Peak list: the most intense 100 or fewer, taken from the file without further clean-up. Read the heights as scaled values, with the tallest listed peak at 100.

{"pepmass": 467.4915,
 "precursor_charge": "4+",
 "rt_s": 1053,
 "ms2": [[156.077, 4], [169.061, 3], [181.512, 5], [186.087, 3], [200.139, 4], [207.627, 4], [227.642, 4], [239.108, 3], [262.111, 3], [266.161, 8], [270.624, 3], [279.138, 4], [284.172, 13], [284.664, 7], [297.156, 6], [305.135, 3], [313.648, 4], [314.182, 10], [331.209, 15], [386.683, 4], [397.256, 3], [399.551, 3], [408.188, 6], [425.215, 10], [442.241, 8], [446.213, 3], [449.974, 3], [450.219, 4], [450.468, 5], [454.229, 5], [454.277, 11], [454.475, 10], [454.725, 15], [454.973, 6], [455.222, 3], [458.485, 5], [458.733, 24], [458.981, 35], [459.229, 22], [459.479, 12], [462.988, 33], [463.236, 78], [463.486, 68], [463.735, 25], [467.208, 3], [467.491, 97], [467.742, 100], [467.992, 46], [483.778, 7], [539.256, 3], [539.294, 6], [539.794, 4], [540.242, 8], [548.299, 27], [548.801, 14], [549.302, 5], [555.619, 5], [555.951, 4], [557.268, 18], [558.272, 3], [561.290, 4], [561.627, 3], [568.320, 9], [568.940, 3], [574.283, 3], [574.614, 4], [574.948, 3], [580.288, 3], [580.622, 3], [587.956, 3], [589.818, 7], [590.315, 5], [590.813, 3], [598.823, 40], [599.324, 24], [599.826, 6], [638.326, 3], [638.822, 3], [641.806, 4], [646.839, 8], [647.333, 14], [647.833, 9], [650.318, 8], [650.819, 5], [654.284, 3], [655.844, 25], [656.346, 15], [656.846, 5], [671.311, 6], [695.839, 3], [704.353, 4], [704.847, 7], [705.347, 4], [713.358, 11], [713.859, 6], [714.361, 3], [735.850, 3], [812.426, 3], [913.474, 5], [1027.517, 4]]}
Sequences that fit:
- KANQDNTERLENGLHK | near certain, 99%
Mods: none | Elemental formula: C76H127N27O28 | Monoisotopic mass: 1865.9344 Da | Cleavages seen: 13 of 15 | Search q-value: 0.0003 | Observed mass: 1865.937 Da | Order not fixed by the main ion series: R9-E11
Fragment annotation:
int AN 186.09
b2 200.14
y4^2 227.64
y2-H2O 266.16
b5-NH3^2 270.62
b5^2 279.14
y2 284.17
y5^2 284.66
b3-NH3 297.16
b3 314.18
b7^2 386.68
y3 397.26
y10^3 399.55
b4-NH3 425.22
b4 442.24
y4 454.28
precursor-H2O^4 462.99
precursor-NH3^4 463.24
precursor-NH3^4 13C 463.49
precursor-NH3^4 13C2 463.74
precursor^4 467.49
precursor^4 13C 467.74
precursor^4 13C2 467.99
y8^2 483.78
b5-H2O 539.26
y9-H2O^2 539.29
y9-H2O^2 13C 539.79
b5-NH3 540.24
y9^2 548.30
y9^2 13C 548.80
y9^2 13C2 549.30
b5 557.27
b5 13C 558.27
y5 568.32
b15^3 574.28
b15^3 13C 574.61
b15^3 13C2 574.95
y15^3 580.29
y15^3 13C 580.62
y10-H2O^2 589.82
y10-H2O^2 13C 590.32
y10-H2O^2 13C2 590.81
y10^2 598.82
y10^2 13C 599.32
y10^2 13C2 599.83
b11-NH3^2 641.81
y11-H2O^2 646.84
y11-NH3^2 647.33
y11-NH3^2 13C 647.83
b11^2 650.32
b11^2 13C 650.82
b6-NH3 654.28
y11^2 655.84
y11^2 13C 656.35
y11^2 13C2 656.85
b6 671.31
y12-H2O^2 704.35
y12-NH3^2 704.85
y12-NH3^2 13C 705.35
y12^2 713.36
y12^2 13C 713.86
y12^2 13C2 714.36
b13^2 735.85

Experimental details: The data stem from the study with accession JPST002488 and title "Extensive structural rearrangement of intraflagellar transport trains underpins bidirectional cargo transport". The sample derives from Chlamydomonas reinhardtii. Conditions of this sample: strain: CC-4422 (dhc1b-3, mt+); genotype: dhc1b-3 temperature-sensitive dynein-2 heavy chain mutant; material: cilia; treatment: 34 °C for 10 hours, in situ DSSO cross-linking; medium: Tris-acetate-phosphate (TAP); extract: DSSO cross-linked peptides, size exclusion chromatography fraction; fraction: SEC B12. The peptides come from proteins digested with trypsin. MS instrument: Orbitrap Eclipse.